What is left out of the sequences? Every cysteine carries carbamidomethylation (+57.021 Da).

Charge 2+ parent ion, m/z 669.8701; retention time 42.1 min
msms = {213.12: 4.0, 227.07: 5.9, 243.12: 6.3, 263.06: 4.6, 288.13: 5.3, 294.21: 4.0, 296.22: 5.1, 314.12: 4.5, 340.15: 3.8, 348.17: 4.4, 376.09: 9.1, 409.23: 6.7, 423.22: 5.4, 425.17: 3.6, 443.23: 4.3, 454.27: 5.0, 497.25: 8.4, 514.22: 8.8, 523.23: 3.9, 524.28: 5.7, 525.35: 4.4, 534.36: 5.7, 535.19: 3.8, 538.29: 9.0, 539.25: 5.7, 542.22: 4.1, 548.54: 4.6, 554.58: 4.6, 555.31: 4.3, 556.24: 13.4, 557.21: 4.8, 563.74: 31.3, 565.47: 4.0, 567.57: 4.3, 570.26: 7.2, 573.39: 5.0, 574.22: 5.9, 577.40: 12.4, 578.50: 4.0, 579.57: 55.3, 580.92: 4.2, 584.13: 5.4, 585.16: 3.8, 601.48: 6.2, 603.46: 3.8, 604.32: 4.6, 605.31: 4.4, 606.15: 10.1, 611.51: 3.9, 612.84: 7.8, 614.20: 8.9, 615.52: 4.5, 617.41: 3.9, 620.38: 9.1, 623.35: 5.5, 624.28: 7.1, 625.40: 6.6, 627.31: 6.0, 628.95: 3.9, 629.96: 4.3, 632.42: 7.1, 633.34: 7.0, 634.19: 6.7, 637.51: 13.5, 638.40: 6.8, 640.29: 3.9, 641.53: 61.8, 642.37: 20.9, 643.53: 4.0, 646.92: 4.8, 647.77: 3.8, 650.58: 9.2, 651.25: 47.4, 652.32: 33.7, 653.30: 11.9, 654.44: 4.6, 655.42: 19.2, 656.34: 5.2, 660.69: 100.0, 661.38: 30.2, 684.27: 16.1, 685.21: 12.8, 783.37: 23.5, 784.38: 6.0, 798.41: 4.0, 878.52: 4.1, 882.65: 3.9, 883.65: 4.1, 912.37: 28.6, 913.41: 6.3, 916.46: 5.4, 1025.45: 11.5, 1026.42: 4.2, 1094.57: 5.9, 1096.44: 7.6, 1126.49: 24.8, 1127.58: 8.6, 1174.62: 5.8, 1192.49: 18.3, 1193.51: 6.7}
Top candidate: VLTLEVNM(+15.99)YIK
Estimated probability: 0.99
Modified residues: oxidation on M8; Monoisotopic mass: 1337.7265 Da; Intensity explained: 39%; Neutral mass: 1337.726 Da; Residues whose order the peaks leave open: Y9-I10
Identified fragments:
p-18(2+) 660.69
y9(2+) 563.74
y7 912.37
y9 1126.49
y6 783.37
b6 655.42
b10 1192.49
y5 684.27
b5 556.24
y8 1025.45
y10(2+) 620.38
b5-18 538.29
y9+i 1127.58
y4 570.26
b4-18 409.23
b10+i 1193.51
y7+i 913.41
y2-17 243.12
a6 627.31
y6+i 784.38
b10-18 1174.62
y3 423.22
b8 916.46
b6+i 656.34
b3-18 296.22
b5+i 557.21
b3 314.12
y8+i 1026.42
b2 213.12

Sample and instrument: Sample details: run type: standard; material: synthetic tryptic peptide pool. Note that the data were acquired on Orbitrap Fusion ETD with CID fragmentation. Low-resolution MS/MS; allow 0.5 m/z on fragment masses. The peptides are synthetic standards.